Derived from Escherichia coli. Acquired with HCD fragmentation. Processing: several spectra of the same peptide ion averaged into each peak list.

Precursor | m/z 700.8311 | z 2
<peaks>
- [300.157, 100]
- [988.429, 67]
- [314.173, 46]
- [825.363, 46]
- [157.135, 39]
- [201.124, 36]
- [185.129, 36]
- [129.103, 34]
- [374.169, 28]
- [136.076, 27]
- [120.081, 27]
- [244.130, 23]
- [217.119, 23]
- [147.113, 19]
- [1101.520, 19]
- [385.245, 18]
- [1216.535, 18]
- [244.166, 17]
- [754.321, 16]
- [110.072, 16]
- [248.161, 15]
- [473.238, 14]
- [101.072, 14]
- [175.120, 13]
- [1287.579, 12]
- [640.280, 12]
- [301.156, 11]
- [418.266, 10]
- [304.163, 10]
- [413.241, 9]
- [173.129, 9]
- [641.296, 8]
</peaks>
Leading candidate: IADIYANC[+119.0041]GITK, 99%
Chemical formula: C59H97N15O20S2
Calculated monoisotopic mass: 1399.6476 Da
Species: Escherichia coli
Residues whose order the peaks leave open: G9-I10
Ions assigned:
300.157: b3
988.429: y8
825.363: y7
157.135: a2
185.129: b2
129.103: y1-H2O
136.076: immonium Y
147.113: y1
1101.520: y9
385.245: a4
1216.535: y10
754.321: y6
248.161: y2
1287.579: y11
640.280: y5
301.156: b3 iso1
418.266: y4
413.241: b4